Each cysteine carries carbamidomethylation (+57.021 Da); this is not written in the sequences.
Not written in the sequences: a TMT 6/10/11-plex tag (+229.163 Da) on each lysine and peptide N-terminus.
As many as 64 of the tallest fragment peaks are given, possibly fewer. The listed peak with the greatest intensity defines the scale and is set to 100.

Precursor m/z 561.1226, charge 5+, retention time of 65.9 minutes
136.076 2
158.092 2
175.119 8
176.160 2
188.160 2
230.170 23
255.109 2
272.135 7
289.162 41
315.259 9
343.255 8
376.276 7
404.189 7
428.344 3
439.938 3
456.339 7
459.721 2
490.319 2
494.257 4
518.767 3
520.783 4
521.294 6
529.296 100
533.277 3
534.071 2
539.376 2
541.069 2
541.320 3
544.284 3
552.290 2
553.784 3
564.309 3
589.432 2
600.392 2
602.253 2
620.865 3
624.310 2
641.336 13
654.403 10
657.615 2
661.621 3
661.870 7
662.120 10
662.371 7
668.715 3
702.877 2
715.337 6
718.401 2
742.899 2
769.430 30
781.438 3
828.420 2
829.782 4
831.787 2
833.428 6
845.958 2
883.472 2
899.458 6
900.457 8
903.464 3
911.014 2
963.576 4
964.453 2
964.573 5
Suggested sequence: KEEKDEDELKPGPTNR (high, 90%)
Modified residues: only the fixed ones; Chemical formula: C110[13C]16H209N27[15N]4O39; Calculated mass: 2800.5742 Da; Explained intensity: 29%; Cleavages seen: 7 of 15; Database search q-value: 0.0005; Measured neutral mass: 2800.577 Da; Order not fixed by the main ion series: K1-D5, E6-D7, L9-K10, G12-T14
Peak labels: 158.092 y1-NH3 | 175.119 y1 | 230.170 intact tag | 272.135 y2-NH3 | 289.162 y2 | 439.938 b5+++ | 521.294 b7+++ | 544.284 y5 | 564.309 b8+++ | 600.392 int(ELK) | 620.865 y9++ | 624.310 y6-NH3 | 641.336 y6 | 742.899 y11++ | 781.438 b7++ | 845.958 b8++

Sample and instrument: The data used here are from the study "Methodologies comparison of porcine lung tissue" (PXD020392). Sample source (organism): Sus scrofa domesticus. Conditions of this sample: material: lung tissue; tmt mix: control and hydrogen sulfide inhalation lung samples; fraction: fraction 4. Digestion of the proteins employed trypsin. Precursors were fragmented using HCD; instrument: Orbitrap Fusion Lumos.